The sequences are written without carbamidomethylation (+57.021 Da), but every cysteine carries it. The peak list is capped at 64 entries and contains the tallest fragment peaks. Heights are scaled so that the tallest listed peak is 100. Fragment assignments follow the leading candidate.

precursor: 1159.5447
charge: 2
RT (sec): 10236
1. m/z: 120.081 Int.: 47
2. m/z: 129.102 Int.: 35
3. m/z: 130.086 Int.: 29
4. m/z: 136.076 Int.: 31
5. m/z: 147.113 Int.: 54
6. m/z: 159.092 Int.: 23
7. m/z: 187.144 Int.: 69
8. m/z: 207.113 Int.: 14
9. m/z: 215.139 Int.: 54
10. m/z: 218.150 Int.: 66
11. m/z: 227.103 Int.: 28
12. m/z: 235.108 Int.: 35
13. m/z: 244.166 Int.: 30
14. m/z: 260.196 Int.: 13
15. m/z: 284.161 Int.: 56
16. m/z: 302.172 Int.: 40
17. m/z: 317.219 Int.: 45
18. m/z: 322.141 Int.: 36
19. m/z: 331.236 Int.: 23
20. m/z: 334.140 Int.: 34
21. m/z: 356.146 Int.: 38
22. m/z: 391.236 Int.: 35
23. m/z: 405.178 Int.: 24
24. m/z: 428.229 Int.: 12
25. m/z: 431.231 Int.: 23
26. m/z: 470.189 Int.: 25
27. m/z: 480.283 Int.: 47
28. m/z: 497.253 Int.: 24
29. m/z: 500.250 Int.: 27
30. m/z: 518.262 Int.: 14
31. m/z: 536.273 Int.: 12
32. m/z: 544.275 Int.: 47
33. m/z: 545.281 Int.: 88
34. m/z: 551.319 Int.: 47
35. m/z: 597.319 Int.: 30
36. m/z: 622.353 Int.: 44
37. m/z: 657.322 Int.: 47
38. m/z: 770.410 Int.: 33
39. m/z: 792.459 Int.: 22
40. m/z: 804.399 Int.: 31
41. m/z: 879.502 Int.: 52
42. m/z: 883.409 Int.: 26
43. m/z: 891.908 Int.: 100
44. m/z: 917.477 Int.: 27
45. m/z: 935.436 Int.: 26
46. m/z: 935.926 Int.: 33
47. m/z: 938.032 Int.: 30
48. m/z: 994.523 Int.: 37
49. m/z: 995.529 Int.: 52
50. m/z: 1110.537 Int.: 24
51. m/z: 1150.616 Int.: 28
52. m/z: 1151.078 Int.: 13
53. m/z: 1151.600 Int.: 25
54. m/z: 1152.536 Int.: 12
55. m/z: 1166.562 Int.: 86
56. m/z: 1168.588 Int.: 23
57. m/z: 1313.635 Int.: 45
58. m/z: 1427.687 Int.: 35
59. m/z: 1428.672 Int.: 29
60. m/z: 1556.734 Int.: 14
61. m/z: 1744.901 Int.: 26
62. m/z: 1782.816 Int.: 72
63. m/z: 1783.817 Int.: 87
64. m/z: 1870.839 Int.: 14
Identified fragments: y1+ (147.11), y2+ (218.15), y3+ (317.22), y4+ (480.28), y5+ (551.32), y6+ (622.35), y8+ (792.46), y9+ (879.50), y10+ (994.52), y12+ (1166.56), y13+ (1313.64), y13++ (657.32), y14+ (1427.69), y15+ (1556.73), y17+ (1782.82), y17++ (891.91), y18++ (935.44), b2+ (215.14), b3+ (302.17), b5+ (536.27), b10+ (1152.54), y1-H2O+ (129.10), y1-NH3+ (130.09), y17-NH3++ (883.41), b3-H2O+ (284.16), b4-H2O+ (431.23), b5-H2O+ (518.26), a2+ (187.14), internal-SF-CO (207.11), internal-PE (227.10), internal-SF (235.11), internal-SFS (322.14), internal-PEE (356.15), internal-PEEN (470.19), Imm-F (120.08), Imm-Y (136.08), y17+ M+1 (1783.82)
First choice: TLSFSPEENFGDDSGLAAYVAK
Est. probability: 99%
Other candidates: nothing close
Modifications: none
Elemental formula: C103H152N24O37
Backbone bonds with an ion: 17 of 21
Protein match: 2-Hydroxyacid oxidase 1 (HAO1, Q9UJM8)
Location: 190-211
Organism: Homo sapiens
Order taken from the database: T1-L2, P6-E7, G11-D12, G15-L16

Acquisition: The sample comes from Homo sapiens. Experimental condition: method: Q Exactive, LC-MS/MS. The spectra were recorded with HCD fragmentation.